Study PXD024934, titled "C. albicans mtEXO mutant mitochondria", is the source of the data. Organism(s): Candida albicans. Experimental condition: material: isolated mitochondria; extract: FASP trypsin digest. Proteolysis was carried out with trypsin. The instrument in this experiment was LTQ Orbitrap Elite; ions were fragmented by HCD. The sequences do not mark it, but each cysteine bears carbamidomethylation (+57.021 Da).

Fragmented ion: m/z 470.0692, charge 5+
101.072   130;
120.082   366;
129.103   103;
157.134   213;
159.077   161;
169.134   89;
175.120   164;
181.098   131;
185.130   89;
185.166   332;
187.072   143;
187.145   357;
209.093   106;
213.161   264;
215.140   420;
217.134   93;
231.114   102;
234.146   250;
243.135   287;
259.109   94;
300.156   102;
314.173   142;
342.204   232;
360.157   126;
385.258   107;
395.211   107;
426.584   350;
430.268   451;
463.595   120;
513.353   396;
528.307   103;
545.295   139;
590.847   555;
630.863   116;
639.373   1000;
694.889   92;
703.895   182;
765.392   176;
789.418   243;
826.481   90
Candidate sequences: {"TLLEAIDAIEPPTRPTDKPLR": "very likely"}
Molecular formula: C104H176N28O33
Theoretical neutral mass: 2345.2955 Da
Precursor error: +6.0 ppm
Bonds covered: 9 of 20
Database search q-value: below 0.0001
Protein's organism: Candida albicans
Peak annotations: 157.13 -> int. AI-CO, 159.08 -> int. DA-CO, 175.12 -> y1, 185.13 -> int. AI, 187.07 -> int. DA, 187.15 -> a2, 215.14 -> b2, 243.14 -> int. LE, 300.16 -> int. AID, 314.17 -> int. LEA, 385.26 -> y3, 426.58 -> y11+++, 513.35 -> y4, 528.31 -> b5, 590.85 -> y10++, 630.86 -> y11-NH3++, 639.37 -> y11++, 694.89 -> y12-H2O++, 703.90 -> y12++, 826.48 -> y7
Another precursor seems to contribute: VIEFQPFDPVSK/3 at m/z 469.25, with 213.16 -> b2, 234.15 -> y2, 342.20 -> b3, 430.27 -> y4, 545.30 -> y5, 789.42 -> y7